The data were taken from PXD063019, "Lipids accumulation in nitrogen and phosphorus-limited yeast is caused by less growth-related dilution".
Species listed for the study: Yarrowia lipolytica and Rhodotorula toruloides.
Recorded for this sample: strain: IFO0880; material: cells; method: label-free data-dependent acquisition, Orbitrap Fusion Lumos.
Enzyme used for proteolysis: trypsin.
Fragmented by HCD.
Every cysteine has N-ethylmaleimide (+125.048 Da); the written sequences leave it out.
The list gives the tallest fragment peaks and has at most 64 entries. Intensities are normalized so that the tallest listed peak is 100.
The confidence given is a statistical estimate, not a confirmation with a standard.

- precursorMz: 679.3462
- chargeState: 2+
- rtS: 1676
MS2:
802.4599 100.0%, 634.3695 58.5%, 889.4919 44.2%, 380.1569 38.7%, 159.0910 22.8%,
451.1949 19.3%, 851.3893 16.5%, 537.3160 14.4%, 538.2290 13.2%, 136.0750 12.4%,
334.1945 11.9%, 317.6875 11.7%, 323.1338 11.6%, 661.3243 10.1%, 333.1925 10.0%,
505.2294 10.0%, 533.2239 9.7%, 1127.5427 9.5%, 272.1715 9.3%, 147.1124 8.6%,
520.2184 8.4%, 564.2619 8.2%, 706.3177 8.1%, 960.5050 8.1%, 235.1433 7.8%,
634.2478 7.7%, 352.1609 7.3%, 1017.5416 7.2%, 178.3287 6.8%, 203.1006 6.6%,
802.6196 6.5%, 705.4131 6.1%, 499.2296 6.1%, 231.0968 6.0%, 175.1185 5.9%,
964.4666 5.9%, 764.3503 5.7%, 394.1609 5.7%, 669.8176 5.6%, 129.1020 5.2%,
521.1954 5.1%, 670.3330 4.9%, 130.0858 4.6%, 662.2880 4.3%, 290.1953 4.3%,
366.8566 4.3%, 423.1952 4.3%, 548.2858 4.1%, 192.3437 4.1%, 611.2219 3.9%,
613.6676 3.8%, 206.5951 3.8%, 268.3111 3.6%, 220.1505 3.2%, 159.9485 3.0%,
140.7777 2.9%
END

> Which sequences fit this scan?
EPNGASPAPPPAPR
Conf.: confident, 99%

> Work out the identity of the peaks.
{"y8": 802.4599, "y6": 634.3695, "y9": 889.4919, "b4-18": 380.1569, "b5-18": 451.1949, "y5": 537.3160, "b6-18": 538.2290, "b3-18": 323.1338, "y2": 272.1715, "b8-18": 706.3177, "y11": 1017.5416, "y7": 705.4131, "y1": 175.1185}